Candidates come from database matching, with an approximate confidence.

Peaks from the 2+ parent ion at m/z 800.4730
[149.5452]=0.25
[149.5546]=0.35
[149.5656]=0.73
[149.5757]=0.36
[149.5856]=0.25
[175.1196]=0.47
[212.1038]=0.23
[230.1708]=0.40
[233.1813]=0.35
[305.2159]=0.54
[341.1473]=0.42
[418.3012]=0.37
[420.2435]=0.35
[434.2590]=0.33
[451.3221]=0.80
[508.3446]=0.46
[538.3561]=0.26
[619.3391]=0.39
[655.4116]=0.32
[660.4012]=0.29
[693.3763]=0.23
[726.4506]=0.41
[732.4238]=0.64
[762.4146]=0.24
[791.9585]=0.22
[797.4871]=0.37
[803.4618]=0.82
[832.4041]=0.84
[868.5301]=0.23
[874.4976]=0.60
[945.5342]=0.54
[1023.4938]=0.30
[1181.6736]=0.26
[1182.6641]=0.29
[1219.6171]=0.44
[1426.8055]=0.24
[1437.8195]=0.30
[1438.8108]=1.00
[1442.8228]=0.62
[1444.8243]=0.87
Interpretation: [TMTpro]-EANLAAAFGK[TMTpro]
Conf.: 99%
Other contenders: n/a
Modifications: a TMTpro tag on the N-terminus and a TMTpro tag on K10
Theoretical neutral mass: 1598.9277 Da
Precursor error: +2.3 ppm
Matched intensity: 38%
Measured neutral mass: 1598.931 Da
Fragment matches: y1+ 451.3221; y2+ 508.3446; y3+ 655.4116; y4+ 726.4506; y5+ 797.4871; y6+ 868.5301; b1+ 434.2590; b3+ 619.3391; b4+ 732.4238; b5+ 803.4618; b6+ 874.4976; b7+ 945.5342; p-NH3++ 791.9585; tag ion 305.2159

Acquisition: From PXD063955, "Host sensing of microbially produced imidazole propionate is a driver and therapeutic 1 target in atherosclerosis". Sample: Mus musculus. Proteins were subjected to digestion with trypsin. Fragmentation by HCD; spectra measured on Orbitrap Fusion.